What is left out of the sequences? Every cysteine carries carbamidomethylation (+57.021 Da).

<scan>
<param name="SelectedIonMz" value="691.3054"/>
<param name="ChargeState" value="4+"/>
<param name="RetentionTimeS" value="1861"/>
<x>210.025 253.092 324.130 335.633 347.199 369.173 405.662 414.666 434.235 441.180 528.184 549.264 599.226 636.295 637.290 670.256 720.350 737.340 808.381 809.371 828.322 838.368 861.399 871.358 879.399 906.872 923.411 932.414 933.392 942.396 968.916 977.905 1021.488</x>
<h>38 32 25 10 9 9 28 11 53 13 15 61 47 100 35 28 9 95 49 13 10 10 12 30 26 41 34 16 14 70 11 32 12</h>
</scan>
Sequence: DHAGM(ox)AAGTASTTGEHTEAAAATSDSTAR [99%]
Modified residues: oxidation on M5 | Chemical formula: C107H172N36O48S | Mass error: +2.9 ppm | Intensity explained: 88% | Cleavages seen: 17 of 28 | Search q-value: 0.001 | Source protein: YncI copper-binding domain-containing protein (RAM_00475, A0A9R0NQ68) | Termini: one end was not made by the enzyme | Order not fixed by the main ion series: D1-H2, G4-M5, G8-T9, S11-T12, T13-E18, T27-R29
Peak identities: 253.092 [b2], 324.130 [b3], 335.633 [b7++], 347.199 [y3], 369.173 [y7++], 405.662 [b9-H2O++], 414.666 [b9++], 434.235 [y4], 441.180 [b10-H2O++], 528.184 [b5], 549.264 [y5], 599.226 [b6], 636.295 [y6], 670.256 [b7], 737.340 [y7], 808.381 [y8], 828.322 [b9], 838.368 [y17++], 861.399 [y9-H2O], 871.358 [b18++], 906.872 [b19++], 923.411 [y19-H2O++], 932.414 [y19++], 933.392 [b20-H2O++], 942.396 [b20++], 968.916 [b21-H2O++], 977.905 [b21++], 1021.488 [y11]

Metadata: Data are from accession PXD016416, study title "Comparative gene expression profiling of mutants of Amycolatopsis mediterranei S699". Sample from Amycolatopsis mediterranei S699. Experimental condition: material: cells. Peptides were generated by digestion with trypsin. The data come from Q Exactive.